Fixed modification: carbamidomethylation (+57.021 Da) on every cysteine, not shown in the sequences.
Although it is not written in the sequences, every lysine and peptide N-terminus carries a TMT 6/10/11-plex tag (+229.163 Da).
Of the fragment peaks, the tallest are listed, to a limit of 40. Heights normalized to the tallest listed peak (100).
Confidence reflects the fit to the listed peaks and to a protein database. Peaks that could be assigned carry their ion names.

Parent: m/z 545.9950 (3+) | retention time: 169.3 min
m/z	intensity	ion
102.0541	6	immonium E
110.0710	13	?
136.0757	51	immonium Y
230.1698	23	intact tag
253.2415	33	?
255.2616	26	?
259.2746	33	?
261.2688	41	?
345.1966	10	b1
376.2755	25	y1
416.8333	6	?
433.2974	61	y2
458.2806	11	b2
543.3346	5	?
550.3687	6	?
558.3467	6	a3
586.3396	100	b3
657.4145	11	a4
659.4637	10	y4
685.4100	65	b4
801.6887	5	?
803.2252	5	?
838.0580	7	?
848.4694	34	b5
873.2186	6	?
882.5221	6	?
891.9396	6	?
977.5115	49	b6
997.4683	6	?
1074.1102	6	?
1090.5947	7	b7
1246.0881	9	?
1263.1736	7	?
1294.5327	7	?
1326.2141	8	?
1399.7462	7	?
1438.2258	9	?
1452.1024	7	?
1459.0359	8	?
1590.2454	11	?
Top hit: DLQVYELIGK
Match probability: 99%
Runners-up: none close
Formula: C70[13C]8H128N14[15N]2O21
Calculated mass: 1634.9649 Da
Mass error: -1.1 ppm
Bond coverage: 9 of 9
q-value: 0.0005
Protein: Tyrosine-protein kinase (MGAL_10B051733, A0A8B6C3T8)
Location: 198-207
Protein's organism: Mytilus galloprovincialis
Stretches of unproven order: none

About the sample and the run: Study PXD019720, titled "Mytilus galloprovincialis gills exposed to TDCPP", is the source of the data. The origin of the sample is Mytilus galloprovincialis. Recorded for this sample: run type: fraction series; material: gills; mixed conditions: control, solvent control (acetone) and TDCPP 10 µg/L at 7 and 28 days; extract: high pH reversed-phase peptide fraction; fraction: fraction 5. Protein cleavage by trypsin. The data come from LTQ Orbitrap Elite.